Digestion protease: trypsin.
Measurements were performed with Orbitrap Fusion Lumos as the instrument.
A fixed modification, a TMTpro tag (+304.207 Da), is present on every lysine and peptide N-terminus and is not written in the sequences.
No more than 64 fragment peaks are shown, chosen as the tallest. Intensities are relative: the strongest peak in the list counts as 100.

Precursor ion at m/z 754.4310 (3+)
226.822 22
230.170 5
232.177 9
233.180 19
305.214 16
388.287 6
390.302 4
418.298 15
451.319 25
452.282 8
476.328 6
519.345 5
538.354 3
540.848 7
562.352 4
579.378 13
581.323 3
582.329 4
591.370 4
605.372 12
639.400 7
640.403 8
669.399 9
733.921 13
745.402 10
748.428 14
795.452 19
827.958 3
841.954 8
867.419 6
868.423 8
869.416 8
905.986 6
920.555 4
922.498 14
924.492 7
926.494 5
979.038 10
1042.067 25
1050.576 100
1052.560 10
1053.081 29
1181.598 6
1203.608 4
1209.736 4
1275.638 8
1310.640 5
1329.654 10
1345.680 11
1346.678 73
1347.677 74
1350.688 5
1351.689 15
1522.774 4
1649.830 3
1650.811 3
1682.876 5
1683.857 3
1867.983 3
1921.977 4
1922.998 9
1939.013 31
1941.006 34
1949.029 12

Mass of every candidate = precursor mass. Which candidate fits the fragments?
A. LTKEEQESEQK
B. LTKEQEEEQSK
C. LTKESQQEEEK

Option A.

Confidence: 0.99
Annotation:
| m/z | ion |
|---|---|
| 305.214 | cleaved tag |
| 390.302 | a1 |
| 418.298 | b1 |
| 451.319 | y1 |
| 476.328 | b3++ |
| 519.345 | b2 |
| 540.848 | b4++ |
| 562.352 | y2-NH3 |
| 579.378 | y2 |
| 605.372 | b5++ |
| 669.399 | b6++ |
| 733.921 | b7++ |
| 748.428 | p-H2O+++ |
| 795.452 | y4 |
| 841.954 | b9++ |
| 905.986 | b10++ |
| 922.498 | y10++ |
| 924.492 | y5 |
| 1052.560 | y6 |
| 1181.598 | y7 |
| 1209.736 | b5 |
| 1310.640 | y8 |